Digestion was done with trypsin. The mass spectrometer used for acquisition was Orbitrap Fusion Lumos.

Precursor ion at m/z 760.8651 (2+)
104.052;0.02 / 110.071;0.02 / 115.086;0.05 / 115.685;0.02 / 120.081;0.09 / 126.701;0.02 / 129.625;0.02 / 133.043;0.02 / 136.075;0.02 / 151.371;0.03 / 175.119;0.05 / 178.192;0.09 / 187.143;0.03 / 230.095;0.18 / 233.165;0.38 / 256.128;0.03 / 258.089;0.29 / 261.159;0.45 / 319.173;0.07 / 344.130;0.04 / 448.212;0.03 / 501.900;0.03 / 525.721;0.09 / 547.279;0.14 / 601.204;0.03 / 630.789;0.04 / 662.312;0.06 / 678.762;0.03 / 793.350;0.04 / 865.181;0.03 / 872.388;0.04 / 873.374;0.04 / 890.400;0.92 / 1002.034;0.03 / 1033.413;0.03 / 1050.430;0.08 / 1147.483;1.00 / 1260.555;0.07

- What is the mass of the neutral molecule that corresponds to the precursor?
  The neutral mass is 1519.716 Da, from (m/z − 1.00728) × 2.

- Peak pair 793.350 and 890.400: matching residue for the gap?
  The gap equals 97.050 and corresponds to proline (P), which has a residue mass of 97.053.

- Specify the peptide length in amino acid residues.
  13 residues.

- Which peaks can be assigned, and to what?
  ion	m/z
y1 +R	175.12
y3 +GS	319.17
y4 +E	448.21
y5 +V	547.28
y6 +D	662.31
y7 +M	793.35
y8 +P	890.40
y9 +C[Carbamidomethyl]	1050.43
y9(2+)	525.72
y10 +P	1147.48
y11 +L	1260.56
y11(2+)	630.79
b2 +LF	261.16
y8-18	872.39
y8-17	873.37
y9-17	1033.41
a2	233.17
internal PC[Carbamidomethyl]-28	230.10
internal PC[Carbamidomethyl]	258.09
internal PMD	344.13
Imm-M	104.05
Imm-F	120.08
Imm-C(cam)	133.04

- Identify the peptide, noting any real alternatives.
  LFLPC[Carbamidomethyl]PMDVEGSR (confidence 99%)